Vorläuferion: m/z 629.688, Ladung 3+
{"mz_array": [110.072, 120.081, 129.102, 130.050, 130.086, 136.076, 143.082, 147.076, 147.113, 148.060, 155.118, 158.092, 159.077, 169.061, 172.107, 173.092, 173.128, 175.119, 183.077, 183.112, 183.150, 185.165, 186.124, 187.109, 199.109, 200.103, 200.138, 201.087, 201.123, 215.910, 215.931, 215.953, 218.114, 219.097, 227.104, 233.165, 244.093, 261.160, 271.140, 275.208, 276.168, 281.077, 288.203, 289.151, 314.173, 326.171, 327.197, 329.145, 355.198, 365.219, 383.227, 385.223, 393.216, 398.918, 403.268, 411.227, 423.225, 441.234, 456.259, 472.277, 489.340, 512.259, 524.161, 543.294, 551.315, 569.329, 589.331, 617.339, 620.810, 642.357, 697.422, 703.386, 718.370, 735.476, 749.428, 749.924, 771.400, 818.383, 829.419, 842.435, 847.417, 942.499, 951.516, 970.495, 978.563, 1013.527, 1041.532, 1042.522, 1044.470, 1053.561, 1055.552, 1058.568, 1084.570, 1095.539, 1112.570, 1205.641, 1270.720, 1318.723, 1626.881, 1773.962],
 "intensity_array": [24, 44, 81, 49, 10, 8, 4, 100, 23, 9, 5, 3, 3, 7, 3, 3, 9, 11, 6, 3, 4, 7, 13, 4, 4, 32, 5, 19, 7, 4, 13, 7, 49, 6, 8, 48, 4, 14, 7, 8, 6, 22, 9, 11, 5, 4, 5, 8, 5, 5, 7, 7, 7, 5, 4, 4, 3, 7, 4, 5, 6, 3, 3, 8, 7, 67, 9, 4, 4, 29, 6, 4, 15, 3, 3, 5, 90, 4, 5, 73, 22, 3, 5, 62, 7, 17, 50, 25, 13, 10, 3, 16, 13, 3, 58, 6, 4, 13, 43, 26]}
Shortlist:
- LFEARPPLEHKPPVEK | 99%
Modified residues: none
Chemical formula: C88H139N23O23
Theoretical neutral mass: 1886.0414 Da
Bond coverage: 9 of 15
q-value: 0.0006
Source protein: RRM domain-containing protein (LOC100845610, I1I319)
Location: 50-65
Organism: Brachypodium distachyon
Order not fixed by the main ion series: A4-R5, P6-E9, P13-E15
Peaks accounted for:
ion	m/z
imm(H)	110.07
imm(F)	120.08
y1-H2O	129.10
y1-NH3	130.09
y1	147.11
a2	233.17
b2	261.16
internal-PVE	326.17
internal-PPVE	423.23
y4	472.28
y5-H2O	551.32
y5	569.33
b5	617.34
y6	697.42
y13 2+	749.43
y13 2+ isotope	749.92
b9	1053.56
y11	1270.72
b11	1318.72
y14	1626.88
y15	1773.96

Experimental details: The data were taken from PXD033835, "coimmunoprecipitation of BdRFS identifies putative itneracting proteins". The sample derives from Brachypodium distachyon. Digest: trypsin. Mass spectrometer used: Q Exactive HF. The peak lists were processed by MaxQuant, which moves fragments of known charge to their 1+ m/z.